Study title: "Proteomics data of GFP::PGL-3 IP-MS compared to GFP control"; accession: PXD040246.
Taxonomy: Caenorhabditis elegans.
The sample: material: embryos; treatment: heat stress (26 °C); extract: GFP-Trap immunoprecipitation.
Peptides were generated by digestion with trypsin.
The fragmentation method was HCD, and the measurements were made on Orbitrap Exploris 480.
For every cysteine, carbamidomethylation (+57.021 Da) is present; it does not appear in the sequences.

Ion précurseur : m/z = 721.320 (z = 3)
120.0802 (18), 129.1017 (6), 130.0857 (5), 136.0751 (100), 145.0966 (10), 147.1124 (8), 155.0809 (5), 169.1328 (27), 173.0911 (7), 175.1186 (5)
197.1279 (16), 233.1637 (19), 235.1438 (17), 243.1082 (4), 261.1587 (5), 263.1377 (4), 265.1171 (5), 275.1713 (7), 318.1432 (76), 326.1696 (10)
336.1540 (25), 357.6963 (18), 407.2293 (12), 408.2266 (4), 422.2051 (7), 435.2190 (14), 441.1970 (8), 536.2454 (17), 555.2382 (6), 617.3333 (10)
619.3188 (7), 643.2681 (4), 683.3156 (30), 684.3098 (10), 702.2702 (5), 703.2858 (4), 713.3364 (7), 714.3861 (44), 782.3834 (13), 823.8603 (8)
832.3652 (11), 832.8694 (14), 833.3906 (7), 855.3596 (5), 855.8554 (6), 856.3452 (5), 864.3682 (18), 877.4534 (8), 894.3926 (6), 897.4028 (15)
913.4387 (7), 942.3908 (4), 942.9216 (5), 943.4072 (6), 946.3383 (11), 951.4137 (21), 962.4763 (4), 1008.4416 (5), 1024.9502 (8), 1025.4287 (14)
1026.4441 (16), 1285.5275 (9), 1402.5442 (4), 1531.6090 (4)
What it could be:
1) ATYVPVEDNM(+15.99)EDVFNM(+15.99)QK, probability 99%
PTMs: oxidation on M10 and oxidation on M16
Theoretical neutral mass: 2160.9344 Da
Explained intensity: 69%
Backbone bonds with an ion: 13 of 17
Order not fixed by the main ion series: A1-T2, P5-V6, D8-M10
What each peak is: {"Imm-F": 120.0802, "y1-18": 129.1017, "y1-17": 130.0857, "Imm-Y": 136.0751, "a2": 145.0966, "y1": 147.1124, "b2-18": 155.0809, "int. VP-28": 169.1328, "b2": 173.0911, "int. VP": 197.1279, "int. YV-28": 235.1438, "int. YV": 263.1377, "int. TY": 265.1171, "y2": 275.1713, "b3-18": 318.1432, "int. PVE": 326.1696, "b3": 336.1540, "a4": 407.2293, "y3": 422.2051, "b4": 435.2190, "int. PVED": 441.1970, "y4": 536.2454, "int. PVEDN": 555.2382, "y5-64": 619.3188, "y5": 683.3156, "int. PVEDNM(+15.99)": 702.2702, "y6": 782.3834, "y14-64(2+)": 832.3652, "y14-64(2+)+i": 832.8694, "y14-18(2+)": 855.3596, "y14-17(2+)": 855.8554, "y14(2+)": 864.3682, "y7": 897.4028, "y8-18": 1008.4416, "y8": 1026.4441, "y11": 1402.5442, "y12": 1531.6090}